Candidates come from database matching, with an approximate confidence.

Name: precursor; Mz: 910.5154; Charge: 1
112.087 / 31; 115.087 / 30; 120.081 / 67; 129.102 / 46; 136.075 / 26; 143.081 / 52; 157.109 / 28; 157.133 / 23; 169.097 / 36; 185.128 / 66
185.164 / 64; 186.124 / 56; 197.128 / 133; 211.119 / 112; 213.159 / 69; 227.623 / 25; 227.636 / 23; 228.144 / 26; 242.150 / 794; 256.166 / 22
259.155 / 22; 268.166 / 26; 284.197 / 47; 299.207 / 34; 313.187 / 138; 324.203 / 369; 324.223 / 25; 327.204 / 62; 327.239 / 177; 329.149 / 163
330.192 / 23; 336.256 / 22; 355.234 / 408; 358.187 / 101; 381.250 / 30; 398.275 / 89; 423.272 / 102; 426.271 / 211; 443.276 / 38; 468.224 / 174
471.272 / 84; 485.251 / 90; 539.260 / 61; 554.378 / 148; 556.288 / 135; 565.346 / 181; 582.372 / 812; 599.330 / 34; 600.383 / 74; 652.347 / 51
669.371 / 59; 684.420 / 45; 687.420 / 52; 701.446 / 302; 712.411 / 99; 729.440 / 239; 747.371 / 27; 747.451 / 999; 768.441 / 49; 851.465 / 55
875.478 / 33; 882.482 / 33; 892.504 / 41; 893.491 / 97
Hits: {"AAVIARFY": "very strong, 99%"}
Mods: none
Theoretical neutral mass: 909.5072 Da
Precursor mass error: +1.0 ppm
Explained intensity: 60%
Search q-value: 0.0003
Observed mass: 909.508 Da
Fragment ions:
mz,ion
112.09,immonium R-NH3
115.09,a2
120.08,immonium F
136.08,immonium Y
143.08,b2
157.13,internal IA-CO
185.13,internal IA
185.16,internal VI-CO
213.16,internal VI
228.14,internal AR
242.15,b3
284.20,internal AVI
327.24,a4
329.15,y2
355.23,b4
398.28,a5
426.27,b5
485.25,y3
539.26,y4-NH3
554.38,a6
556.29,y4
565.35,b6-NH3
582.37,b6
652.35,y5-NH3
669.37,y5
701.45,a7
712.41,b7-NH3
729.44,b7
768.44,y6
892.50,p-H2O
893.49,p-NH3

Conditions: The material is from Homo sapiens. Conditions of this sample: extract: HLA-I bound peptides (immunoprecipitation). The experiment did not involve protease digestion of the sample. Measured on Orbitrap Fusion Lumos (HCD).